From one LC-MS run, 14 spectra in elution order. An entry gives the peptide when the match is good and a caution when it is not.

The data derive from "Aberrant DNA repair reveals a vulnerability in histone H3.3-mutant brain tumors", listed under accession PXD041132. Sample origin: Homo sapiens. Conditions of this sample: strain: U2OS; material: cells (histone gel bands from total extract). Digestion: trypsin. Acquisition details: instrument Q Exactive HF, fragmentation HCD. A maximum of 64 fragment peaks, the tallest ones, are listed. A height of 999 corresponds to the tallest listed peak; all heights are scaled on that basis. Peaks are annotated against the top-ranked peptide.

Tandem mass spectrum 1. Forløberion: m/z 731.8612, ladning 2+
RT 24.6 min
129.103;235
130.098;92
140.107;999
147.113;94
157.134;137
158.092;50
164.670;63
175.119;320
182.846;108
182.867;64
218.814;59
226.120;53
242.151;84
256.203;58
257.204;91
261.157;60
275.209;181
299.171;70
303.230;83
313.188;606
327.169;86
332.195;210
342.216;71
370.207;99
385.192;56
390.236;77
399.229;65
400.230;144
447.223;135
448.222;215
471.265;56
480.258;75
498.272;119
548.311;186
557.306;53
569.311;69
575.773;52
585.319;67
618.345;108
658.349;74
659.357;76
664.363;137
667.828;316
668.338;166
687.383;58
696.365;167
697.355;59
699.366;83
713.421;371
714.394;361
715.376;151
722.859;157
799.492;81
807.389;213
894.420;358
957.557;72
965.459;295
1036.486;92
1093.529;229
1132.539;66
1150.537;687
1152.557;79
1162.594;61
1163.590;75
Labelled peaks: 147.113 y1 +K, 275.209 y2 +K, 390.236 y3 +D, 548.311 y5 +SA, 807.389 y8 +GSD, 894.420 y9 +S, 965.459 y10 +A, 1036.486 y11 +A, 1093.529 y12 +G, 1150.537 y13 +G, 575.773 y13^2+, 667.828 y14^2+ +K(prop), 313.188 b3 +AGK(prop), 370.207 b4 +G, 498.272 b6 +GA, 569.311 b7 +A, 129.103 y1-H2O, 1132.539 y13-H2O, 480.258 b6-H2O, 342.216 a4, 722.859 parent-H2O^2+, 299.171 int. GK(prop)G
Potential peptides:
1. AGK(prop)GGAASGSDSADKK: probable

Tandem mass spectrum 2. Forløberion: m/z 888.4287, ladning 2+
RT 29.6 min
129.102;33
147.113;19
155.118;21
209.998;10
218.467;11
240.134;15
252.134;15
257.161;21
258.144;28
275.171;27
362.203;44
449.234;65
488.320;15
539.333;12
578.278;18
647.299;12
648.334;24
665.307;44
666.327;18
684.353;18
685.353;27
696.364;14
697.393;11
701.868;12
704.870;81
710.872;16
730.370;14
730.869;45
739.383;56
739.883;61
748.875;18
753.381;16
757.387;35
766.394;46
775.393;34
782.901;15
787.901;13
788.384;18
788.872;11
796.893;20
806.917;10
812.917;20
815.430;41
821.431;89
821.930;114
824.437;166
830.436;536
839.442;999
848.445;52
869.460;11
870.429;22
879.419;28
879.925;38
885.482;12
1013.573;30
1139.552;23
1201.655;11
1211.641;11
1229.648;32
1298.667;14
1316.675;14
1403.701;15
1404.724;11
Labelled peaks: 147.113 y1 +K, 275.171 y2 +Q, 362.203 y3 +S, 449.234 y4 +S, 578.278 y5 +E, 665.307 y6 +S, 1139.552 y11, 648.334 y12^2+ +R, 704.870 y13^2+ +L, 129.102 y1-H2O, 257.161 y2-H2O, 258.144 y2-NH3, 647.299 y6-H2O, 775.393 y7-H2O, 696.364 y13-NH3^2+, 739.383 y14-H3PO4^2+, 782.901 y15-H3PO4^2+, 539.333 b5-H3PO4, 697.393 b7-H3PO4, 885.482 b9-H3PO4, 1013.573 b10-H3PO4, 1229.648 b12-H3PO4, 1316.675 b13-H3PO4, 1403.701 b14-H3PO4, 766.394 b15-H3PO4^2+, 839.442 parent-H3PO4^2+, 879.419 parent-H2O^2+, 879.925 parent-NH3^2+, 739.883 y14-H3PO4^2+ isotope
Potential peptides:
1. LSS(ph)LRASTSKSESSQK: confident

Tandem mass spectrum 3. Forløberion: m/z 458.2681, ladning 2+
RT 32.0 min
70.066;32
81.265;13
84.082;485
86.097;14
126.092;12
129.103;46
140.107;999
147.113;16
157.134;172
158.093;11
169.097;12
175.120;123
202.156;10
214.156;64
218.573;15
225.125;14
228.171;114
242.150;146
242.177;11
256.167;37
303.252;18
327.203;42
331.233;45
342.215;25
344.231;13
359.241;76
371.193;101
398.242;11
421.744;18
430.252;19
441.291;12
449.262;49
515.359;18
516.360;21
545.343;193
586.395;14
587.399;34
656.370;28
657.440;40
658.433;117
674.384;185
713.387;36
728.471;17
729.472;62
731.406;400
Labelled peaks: 175.120 y1 +R, 359.241 y2 +K(prop), 545.343 y4 +SV, 674.384 y5 +E, 731.406 y6 +G, 242.150 b2 +K(prop)G, 371.193 b3 +E, 158.093 y1-NH3, 342.215 y2-NH3, 656.370 y5-H2O, 225.125 b2-NH3, 157.134 a1, 214.156 a2, 449.262 parent-H2O^2+
Potential peptides:
1. K(prop)GESVK(prop)R: probable
2. (prop)-KGESVK(prop)R: unlikely

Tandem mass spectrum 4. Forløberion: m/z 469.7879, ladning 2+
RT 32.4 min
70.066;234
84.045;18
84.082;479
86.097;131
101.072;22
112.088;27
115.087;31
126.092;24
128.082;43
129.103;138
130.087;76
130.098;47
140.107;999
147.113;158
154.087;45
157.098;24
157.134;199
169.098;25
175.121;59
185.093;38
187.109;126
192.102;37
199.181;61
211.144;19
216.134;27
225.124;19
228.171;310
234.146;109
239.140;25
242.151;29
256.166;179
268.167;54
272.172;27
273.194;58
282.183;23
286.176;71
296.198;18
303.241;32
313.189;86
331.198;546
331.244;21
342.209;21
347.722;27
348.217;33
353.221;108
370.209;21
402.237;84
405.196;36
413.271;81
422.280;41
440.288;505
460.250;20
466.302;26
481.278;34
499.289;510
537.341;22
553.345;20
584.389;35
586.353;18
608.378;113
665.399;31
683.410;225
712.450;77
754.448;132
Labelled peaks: 147.113 y1 +K, 234.146 y2 +S, 331.198 y3 +P, 402.237 y4 +A, 499.289 y5 +P, 683.410 y6 +K(prop), 342.209 y6^2+, 754.448 y7 +A, 256.166 b2 +K(prop)A, 440.288 b3 +K(prop), 537.341 b4 +P, 608.378 b5 +A, 353.221 b6^2+ +P, 129.103 y1-H2O, 130.087 y1-NH3, 216.134 y2-H2O, 313.189 y3-H2O, 481.278 y5-H2O, 665.399 y6-H2O, 239.140 b2-NH3, 422.280 b3-H2O, 157.134 a1, 228.171 a2, 157.098 int. PS-CO, 169.098 int. PA, 185.093 int. PS, 282.183 int. K(prop)P, 70.066 P immonium, 84.082 K-NH3 immonium
Potential peptides:
1. K(prop)AK(prop)PAPSK: likely
2. (prop)-KAK(prop)PAPSK: unlikely

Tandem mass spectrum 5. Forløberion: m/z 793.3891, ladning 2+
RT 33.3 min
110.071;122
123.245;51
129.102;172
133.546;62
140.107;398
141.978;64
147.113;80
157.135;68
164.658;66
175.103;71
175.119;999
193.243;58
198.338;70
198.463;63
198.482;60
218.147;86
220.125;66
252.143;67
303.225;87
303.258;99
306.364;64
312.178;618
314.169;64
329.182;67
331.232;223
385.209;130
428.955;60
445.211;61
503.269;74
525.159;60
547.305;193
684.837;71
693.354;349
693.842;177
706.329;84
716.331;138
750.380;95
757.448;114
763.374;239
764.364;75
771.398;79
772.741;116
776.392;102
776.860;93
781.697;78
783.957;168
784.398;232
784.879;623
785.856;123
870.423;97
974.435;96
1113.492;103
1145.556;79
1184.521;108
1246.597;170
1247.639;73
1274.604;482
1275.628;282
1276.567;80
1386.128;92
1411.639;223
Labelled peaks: 175.119 y1 +R, 312.178 y2 +H, 974.435 y7, 693.354 y10^2+ +K(prop)AR, 385.209 b3 +AEK(prop), 870.423 b7, 1145.556 b9 +FQ, 1274.604 b10 +E, 706.329 b11^2+ +H, 1113.492 y8-NH3, 684.837 y10-NH3^2+, 784.879 parent-NH3^2+, 314.169 int. EK(prop), 110.071 H immonium
Potential peptides:
1. AEK(prop)AREEFQEHR: probable

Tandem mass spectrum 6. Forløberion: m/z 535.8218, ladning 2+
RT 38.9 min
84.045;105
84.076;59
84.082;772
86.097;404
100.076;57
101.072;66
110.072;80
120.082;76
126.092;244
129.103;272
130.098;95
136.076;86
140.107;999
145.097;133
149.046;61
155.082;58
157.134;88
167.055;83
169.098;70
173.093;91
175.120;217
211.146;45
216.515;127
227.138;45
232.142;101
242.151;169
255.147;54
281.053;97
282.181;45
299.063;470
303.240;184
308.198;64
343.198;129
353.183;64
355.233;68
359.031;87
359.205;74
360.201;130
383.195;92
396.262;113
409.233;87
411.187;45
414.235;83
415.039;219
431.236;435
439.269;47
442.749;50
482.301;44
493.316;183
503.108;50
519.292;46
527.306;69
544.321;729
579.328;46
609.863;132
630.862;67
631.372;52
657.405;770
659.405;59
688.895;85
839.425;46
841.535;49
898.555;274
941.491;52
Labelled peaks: 175.120 y1 +R, 232.142 y2 +G, 360.201 y3 +Q, 431.236 y4 +A, 544.321 y5 +I, 657.405 y6 +L, 841.535 y7 +K(prop), 898.555 y8 +G, 173.093 b2 +AT, 414.235 b4 +GK(prop), 155.082 b2-H2O, 145.097 a2, 527.306 parent-NH3^2+, 343.198 int. TGK(prop), 355.233 int. GK(prop)L, 84.045 Q-NH3 immonium, 86.097 L/I immonium, 101.072 Q immonium
Potential peptides:
1. ATGK(prop)LIAQGR: probable

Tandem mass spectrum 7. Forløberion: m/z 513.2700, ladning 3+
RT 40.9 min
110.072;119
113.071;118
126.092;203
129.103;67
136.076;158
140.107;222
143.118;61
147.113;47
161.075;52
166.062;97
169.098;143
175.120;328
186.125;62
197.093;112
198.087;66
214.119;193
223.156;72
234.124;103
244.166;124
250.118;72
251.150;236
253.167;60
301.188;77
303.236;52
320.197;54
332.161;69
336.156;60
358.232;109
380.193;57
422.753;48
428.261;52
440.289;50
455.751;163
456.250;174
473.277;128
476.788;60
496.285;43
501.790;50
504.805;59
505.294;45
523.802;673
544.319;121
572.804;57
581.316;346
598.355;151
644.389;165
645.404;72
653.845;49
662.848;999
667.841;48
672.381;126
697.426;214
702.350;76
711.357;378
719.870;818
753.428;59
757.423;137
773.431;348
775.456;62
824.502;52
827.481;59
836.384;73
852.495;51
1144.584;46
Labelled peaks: 175.120 y1 +R, 358.232 y5^2+, 422.753 y6^2+ +E, 473.277 y7^2+ +T, 523.802 y8^2+ +T, 581.316 y9^2+ +D, 662.848 y10^2+ +Y, 719.870 y11^2+ +N, 214.119 b2 +VN, 827.481 y6-NH3, 572.804 y9-NH3^2+, 653.845 y10-H2O^2+, 711.357 y11-NH3^2+, 197.093 b2-NH3, 186.125 a2, 136.076 Y immonium
Potential peptides:
1. VNYDTTESK(prop)LRR: probable

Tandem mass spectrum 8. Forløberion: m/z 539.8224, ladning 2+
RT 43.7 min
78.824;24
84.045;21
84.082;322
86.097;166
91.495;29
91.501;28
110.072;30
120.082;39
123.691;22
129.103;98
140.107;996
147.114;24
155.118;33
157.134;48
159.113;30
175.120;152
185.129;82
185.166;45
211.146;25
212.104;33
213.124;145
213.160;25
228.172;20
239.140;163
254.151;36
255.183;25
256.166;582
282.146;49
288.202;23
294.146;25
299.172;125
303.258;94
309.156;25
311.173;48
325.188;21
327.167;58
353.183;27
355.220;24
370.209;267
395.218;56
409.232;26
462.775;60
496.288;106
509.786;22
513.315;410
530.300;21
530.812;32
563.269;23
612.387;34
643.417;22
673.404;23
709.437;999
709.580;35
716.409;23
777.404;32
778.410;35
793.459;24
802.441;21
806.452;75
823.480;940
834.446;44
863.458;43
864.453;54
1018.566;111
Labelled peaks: 175.120 y1 +R, 288.202 y2 +L, 513.315 y4 +PQ, 612.387 y5 +V, 709.437 y6 +P, 355.220 y6^2+, 823.480 y7 +N, 256.166 b2 +AK(prop), 370.209 b3 +N, 496.288 y4-NH3, 806.452 y7-NH3, 239.140 b2-NH3, 353.183 b3-NH3, 228.172 a2, 212.104 int. NP, 299.172 int. K(prop)N, 311.173 int. NPV, 325.188 int. VPQ, 84.045 Q-NH3 immonium, 86.097 L/I immonium
Potential peptides:
1. AK(prop)NPVPQLR: probable

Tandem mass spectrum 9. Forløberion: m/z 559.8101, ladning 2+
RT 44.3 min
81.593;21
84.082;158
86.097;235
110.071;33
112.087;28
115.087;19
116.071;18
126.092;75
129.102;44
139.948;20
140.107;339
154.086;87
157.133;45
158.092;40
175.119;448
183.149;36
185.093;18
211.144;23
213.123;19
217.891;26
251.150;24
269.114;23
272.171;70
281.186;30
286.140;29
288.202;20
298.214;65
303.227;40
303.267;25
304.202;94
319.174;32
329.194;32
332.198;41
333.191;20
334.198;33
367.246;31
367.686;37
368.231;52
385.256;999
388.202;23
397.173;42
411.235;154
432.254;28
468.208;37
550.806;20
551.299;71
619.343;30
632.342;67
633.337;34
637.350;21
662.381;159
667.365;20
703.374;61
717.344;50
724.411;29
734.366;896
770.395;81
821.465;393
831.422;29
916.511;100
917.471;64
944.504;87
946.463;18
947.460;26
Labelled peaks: 175.119 y1 +R, 288.202 y2 +I, 385.256 y3 +P, 332.198 b2 +K(prop)F, 619.343 b4 +MR, 734.366 b5 +D, 367.686 b5^2+, 831.422 b6 +P, 944.504 b7 +I, 158.092 y1-NH3, 367.246 y3-H2O, 368.231 y3-NH3, 770.395 y6-NH3, 917.471 y7-NH3, 717.344 b5-NH3, 157.133 a1, 304.202 a2, 916.511 a7, 550.806 parent-H2O^2+, 551.299 parent-NH3^2+, 183.149 int. PI-CO, 211.144 int. PI, 86.097 L/I immonium, 112.087 R-NH3 immonium
Potential peptides:
1. K(prop)FMRDPIR: probable

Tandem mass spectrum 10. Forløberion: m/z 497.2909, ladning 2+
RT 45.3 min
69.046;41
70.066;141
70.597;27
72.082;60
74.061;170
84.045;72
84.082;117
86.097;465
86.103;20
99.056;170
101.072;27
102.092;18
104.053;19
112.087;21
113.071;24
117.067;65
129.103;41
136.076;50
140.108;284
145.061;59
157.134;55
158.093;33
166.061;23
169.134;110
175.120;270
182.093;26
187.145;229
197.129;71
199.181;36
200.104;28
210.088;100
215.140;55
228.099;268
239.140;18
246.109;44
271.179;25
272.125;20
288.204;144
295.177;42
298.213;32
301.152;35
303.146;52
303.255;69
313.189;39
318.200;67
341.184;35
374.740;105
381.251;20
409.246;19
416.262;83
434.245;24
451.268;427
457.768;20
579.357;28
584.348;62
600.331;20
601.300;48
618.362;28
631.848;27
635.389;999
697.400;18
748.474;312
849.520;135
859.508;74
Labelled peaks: 175.120 y1 +R, 288.204 y2 +L, 451.268 y3 +Y, 635.389 y4 +K(prop), 318.200 y4^2+, 748.474 y5 +I, 374.740 y5^2+, 849.520 y6 +T, 145.061 b2 +GS, 246.109 b3 +T, 158.093 y1-NH3, 271.179 y2-NH3, 434.245 y3-NH3, 618.362 y4-NH3, 416.262 y6-H2O^2+, 228.099 b3-H2O, 341.184 b4-H2O, 117.067 a2, 187.145 int. TI-CO, 197.129 int. TI-H2O, 215.140 int. TI, 298.213 int. IK(prop), 74.061 T immonium, 86.097 L/I immonium, 112.087 R-NH3 immonium, 136.076 Y immonium
Potential peptides:
1. GSTIK(prop)YLR: probable

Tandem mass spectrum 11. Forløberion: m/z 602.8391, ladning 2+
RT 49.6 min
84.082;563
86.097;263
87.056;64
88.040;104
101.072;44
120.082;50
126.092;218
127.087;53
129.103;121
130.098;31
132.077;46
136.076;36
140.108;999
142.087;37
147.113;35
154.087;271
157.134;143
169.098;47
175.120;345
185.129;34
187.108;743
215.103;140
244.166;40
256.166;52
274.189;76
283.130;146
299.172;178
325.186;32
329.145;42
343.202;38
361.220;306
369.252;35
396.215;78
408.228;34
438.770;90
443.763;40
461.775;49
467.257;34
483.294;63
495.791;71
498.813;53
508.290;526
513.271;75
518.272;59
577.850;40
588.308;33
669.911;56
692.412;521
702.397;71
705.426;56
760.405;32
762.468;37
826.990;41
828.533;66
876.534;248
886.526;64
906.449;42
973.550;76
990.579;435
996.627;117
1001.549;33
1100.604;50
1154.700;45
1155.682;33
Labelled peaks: 175.120 y1 +R, 274.189 y2 +V, 361.220 y3 +S, 508.290 y4 +F, 692.412 y5 +K(prop), 876.534 y6 +K(prop), 438.770 y6^2+, 990.579 y7 +N, 495.791 y7^2+, 215.103 b2 +DV, 329.145 b3 +N, 513.271 b4 +K(prop), 973.550 y7-NH3, 88.040 a1, 187.108 a2, 299.172 int. NK(prop), 369.252 int. K(prop)K(prop), 483.294 int. NK(prop)K(prop), 87.056 N immonium, 120.082 F immonium
Potential peptides:
1. DVNK(prop)K(prop)FSVR: probable

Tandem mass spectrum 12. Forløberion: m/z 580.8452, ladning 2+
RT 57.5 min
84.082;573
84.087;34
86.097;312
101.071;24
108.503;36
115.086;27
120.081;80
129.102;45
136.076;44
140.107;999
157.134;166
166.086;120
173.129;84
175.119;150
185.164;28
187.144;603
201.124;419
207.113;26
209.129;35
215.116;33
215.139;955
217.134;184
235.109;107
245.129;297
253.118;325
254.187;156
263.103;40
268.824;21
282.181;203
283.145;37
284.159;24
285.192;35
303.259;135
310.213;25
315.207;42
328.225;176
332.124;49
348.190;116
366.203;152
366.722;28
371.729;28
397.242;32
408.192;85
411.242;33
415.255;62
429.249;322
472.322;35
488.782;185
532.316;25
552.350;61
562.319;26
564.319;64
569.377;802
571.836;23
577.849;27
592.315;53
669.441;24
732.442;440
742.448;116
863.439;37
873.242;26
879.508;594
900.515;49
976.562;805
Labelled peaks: 175.119 y1 +R, 472.322 y4 +ALI, 569.377 y5 +P, 285.192 y5^2+, 732.442 y6 +Y, 366.722 y6^2+, 879.508 y7 +F, 976.562 y8 +P, 488.782 y8^2+, 282.181 b2 +K(prop)P, 429.249 b3 +F, 592.315 b4 +Y, 552.350 y5-NH3, 411.242 b3-H2O, 157.134 a1, 254.187 a2, 564.319 a4, 571.836 parent-H2O^2+, 217.134 int. PF-CO, 245.129 int. PF, 408.192 int. PFY, 86.097 L/I immonium, 120.081 F immonium, 136.076 Y immonium
Potential peptides:
1. K(prop)PFYPALIR: probable

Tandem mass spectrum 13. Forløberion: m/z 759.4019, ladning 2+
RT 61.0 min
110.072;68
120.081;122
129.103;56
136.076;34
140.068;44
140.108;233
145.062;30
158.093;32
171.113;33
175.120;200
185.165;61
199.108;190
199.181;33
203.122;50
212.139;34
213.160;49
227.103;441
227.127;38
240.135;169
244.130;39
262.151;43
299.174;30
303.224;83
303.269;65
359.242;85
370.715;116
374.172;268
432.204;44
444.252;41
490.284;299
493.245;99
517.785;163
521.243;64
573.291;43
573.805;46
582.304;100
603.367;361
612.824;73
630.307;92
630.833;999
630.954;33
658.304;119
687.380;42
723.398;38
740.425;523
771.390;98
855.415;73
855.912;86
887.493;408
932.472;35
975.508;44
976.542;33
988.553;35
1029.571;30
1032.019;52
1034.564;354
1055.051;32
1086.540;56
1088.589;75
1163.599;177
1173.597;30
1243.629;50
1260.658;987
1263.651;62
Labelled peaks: 175.120 y1 +R, 359.242 y2 +K(prop), 490.284 y3 +M, 603.367 y4 +I, 740.425 y5 +H, 887.493 y6 +F, 444.252 y6^2+, 1034.564 y7 +F, 517.785 y7^2+, 1163.599 y8 +E, 582.304 y8^2+, 1260.658 y9 +P, 630.833 y9^2+, 687.380 y10^2+ +I, 145.062 b2 +GS, 158.093 y1-NH3, 723.398 y5-NH3, 1243.629 y9-NH3, 240.135 b3-H2O, 199.108 int. PE-CO, 227.103 int. PE, 374.172 int. PEF, 432.204 int. FFH, 521.243 int. PEFF, 658.304 int. PEFFH, 771.390 int. PEFFHI, 110.072 H immonium, 120.081 F immonium
Potential peptides:
1. GSIPEFFHIMK(prop)R: probable

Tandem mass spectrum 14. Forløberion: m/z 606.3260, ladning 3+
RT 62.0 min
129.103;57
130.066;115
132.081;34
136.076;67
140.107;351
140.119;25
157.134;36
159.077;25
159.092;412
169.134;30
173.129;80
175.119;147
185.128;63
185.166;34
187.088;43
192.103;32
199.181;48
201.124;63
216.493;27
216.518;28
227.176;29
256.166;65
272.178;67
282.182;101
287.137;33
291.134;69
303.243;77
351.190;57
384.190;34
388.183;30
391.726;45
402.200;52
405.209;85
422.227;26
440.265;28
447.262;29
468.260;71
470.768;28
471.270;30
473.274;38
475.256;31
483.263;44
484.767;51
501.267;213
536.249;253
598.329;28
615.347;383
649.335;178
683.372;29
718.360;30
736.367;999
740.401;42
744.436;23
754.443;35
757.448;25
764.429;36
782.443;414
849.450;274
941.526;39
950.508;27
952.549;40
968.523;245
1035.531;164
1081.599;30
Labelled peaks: 175.119 y1 +R, 405.209 y3 +TE, 536.249 y4 +M, 649.335 y5 +I, 736.367 y6 +S, 849.450 y7 +I, 1035.531 y8 +W, 402.200 b4, 501.267 b5 +V, 782.443 b7 +PK(prop), 391.726 b7^2+, 968.523 b8 +W, 484.767 b8^2+, 1081.599 b9 +I, 287.137 y2-NH3, 388.183 y3-NH3, 718.360 y6-H2O, 384.190 b4-H2O, 483.263 b5-H2O, 764.429 b7-H2O, 950.508 b8-H2O, 473.274 a5, 754.443 a7, 159.077 int. GT, 173.129 int. IS-CO, 201.124 int. IS, 282.182 int. PK(prop), 468.260 int. PK(prop)W, 159.092 W immonium
Potential peptides:
1. KGTDVPK(prop)WISIMTER: probable